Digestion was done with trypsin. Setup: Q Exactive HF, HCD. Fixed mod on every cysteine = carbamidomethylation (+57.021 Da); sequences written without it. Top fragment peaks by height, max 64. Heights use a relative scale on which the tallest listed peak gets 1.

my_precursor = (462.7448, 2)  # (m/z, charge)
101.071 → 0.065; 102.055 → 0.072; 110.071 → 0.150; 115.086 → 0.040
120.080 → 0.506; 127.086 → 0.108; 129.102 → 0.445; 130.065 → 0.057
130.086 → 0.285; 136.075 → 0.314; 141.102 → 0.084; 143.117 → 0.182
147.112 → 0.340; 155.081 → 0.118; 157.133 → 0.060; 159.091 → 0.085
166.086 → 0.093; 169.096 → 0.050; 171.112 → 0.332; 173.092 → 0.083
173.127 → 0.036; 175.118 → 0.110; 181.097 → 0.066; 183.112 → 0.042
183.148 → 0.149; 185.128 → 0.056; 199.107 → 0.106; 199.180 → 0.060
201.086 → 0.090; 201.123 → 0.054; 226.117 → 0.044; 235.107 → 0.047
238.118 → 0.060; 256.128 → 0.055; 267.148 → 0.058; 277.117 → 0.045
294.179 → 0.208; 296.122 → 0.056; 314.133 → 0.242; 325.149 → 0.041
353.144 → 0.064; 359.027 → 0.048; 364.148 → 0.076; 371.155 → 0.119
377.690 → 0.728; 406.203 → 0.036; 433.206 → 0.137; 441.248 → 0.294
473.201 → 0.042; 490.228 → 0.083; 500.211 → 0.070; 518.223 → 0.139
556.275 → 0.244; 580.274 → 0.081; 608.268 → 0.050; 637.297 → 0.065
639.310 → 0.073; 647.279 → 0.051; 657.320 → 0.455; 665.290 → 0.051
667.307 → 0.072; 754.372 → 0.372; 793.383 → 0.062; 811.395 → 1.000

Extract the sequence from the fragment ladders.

Neutral mass 923.475 Da (precursor m/z 462.7448, 2+).

Start at 19.018 (water plus a proton) and follow the y series from the C-terminus:
y1 147.112: +128.094 = K
y2 294.179: +147.067 = F
y3 441.248: +147.069 = F
y4 556.275: +115.027 = D
y5 657.320: +101.045 = T
y6 754.372: +97.052 = P
y7 811.395: +57.023 = G
MH+ - last y ion: 113.09 = L/I

Answer: the peptide is IGPTDFFK, with calculated mass 923.475 Da. Note that the steps do not separate L from I.

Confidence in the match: high, 99%
Labelled peaks:
- y1, 147.112
- y2, 294.179
- y3, 441.248
- y4, 556.275
- y5, 657.320
- y6, 754.372
- y6²⁺, 377.690
- y7, 811.395
- y7²⁺, 406.203
- b2, 171.112
- y1-H2O, 129.102
- y1-NH3, 130.086
- y5-H2O, 639.310
- y7-H2O, 793.383
- a2, 143.117
- GP-CO internal, 127.086
- GP internal, 155.081
- PT-H2O internal, 181.097
- PT internal, 199.107
- GPT-H2O internal, 238.118
- GPT internal, 256.128
- PTD-H2O internal, 296.122
- PTD internal, 314.133
- TDF internal, 364.148
- GPTD internal, 371.155
- PTDFF internal, 608.268
- F immonium, 120.080